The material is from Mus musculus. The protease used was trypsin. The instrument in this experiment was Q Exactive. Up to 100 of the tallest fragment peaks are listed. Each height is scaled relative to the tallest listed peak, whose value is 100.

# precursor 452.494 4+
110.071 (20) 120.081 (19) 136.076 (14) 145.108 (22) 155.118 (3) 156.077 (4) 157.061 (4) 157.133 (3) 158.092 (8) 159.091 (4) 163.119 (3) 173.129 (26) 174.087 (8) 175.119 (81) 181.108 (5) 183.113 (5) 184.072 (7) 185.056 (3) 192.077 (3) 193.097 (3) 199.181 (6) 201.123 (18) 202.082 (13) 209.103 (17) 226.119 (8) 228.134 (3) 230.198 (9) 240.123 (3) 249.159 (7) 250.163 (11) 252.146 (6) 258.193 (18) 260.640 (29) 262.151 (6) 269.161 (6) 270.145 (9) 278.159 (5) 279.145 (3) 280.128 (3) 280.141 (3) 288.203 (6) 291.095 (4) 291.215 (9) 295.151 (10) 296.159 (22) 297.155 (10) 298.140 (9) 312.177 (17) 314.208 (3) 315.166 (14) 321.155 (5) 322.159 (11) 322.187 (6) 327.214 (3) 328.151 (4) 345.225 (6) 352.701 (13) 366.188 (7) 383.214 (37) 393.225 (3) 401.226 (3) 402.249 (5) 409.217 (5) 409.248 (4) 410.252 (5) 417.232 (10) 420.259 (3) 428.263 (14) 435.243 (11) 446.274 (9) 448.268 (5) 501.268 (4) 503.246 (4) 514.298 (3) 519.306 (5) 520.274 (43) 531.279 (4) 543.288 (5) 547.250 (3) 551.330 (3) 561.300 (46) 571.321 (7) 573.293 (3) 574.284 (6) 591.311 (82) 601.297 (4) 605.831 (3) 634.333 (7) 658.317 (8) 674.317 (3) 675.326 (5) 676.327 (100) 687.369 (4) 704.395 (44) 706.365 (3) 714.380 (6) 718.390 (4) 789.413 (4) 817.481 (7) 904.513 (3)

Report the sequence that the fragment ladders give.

The precursor, m/z 452.494 with charge state 4+, has neutral mass 1805.947 Da.

y ladder, starting at 19.018 for water plus a proton, read from the C-terminus:
y1 175.119: +156.101 = R
y2 312.177: +137.058 = H
y3 383.214: +71.037 = A
y4 520.274: +137.060 = H
y5 591.311: +71.037 = A
y6 704.395: +113.084 = L/I
y7 817.481: +113.086 = L/I
y8 904.513: +87.032 = S
MH+ - last y ion: 902.44 = a gap, not read here

b series, read from the N-terminus, starting from a proton (1.007):
b1 258.193: +257.186 = L/I with the terminal +144.10
b2 345.225: +87.032 = S
b3 446.274: +101.049 = T
b4 561.300: +115.026 = D
b5 676.327: +115.027 = D
b6 789.413: +113.086 = L/I

Between the cleavages of b 789.413 and y 904.513, by the precursor mass: 114.04 = N

Peptide: [iTRAQ4plex]-LSTDDLNSLIAHAHR | calculated mass: 1805.951 Da. The ladders do not distinguish L from I.

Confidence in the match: confident
Peak identities:
110.071 imm H
145.108 tag ion
158.092 y1-NH3
173.129 internal-SL-CO
174.087 internal-NS-CO
175.119 y1
181.108 internal-AH-CO
183.113 internal-SL-H2O
184.072 internal-NS-H2O
201.123 internal-SL
202.082 internal-NS
209.103 internal-AH
228.134 internal-LN
230.198 a1
258.193 b1
260.640 y4²⁺
280.141 internal-AHA
295.151 y2-NH3
296.159 y5²⁺
297.155 internal-LNS-H2O
312.177 y2
314.208 internal-SLI
315.166 internal-LNS
322.187 internal-IAH
327.214 b2-H2O
345.225 b2
352.701 y6²⁺
366.188 y3-NH3
383.214 y3
393.225 internal-IAHA
409.248 y7²⁺
428.263 b3-H2O
446.274 b3
501.268 y9-NH3²⁺
503.246 y4-NH3
520.274 y4
543.288 b4-H2O
561.300 b4
574.284 y5-NH3
591.311 y5
658.317 b5-H2O
676.327 b5
687.369 y6-NH3
704.395 y6
789.413 b6
817.481 y7
904.513 y8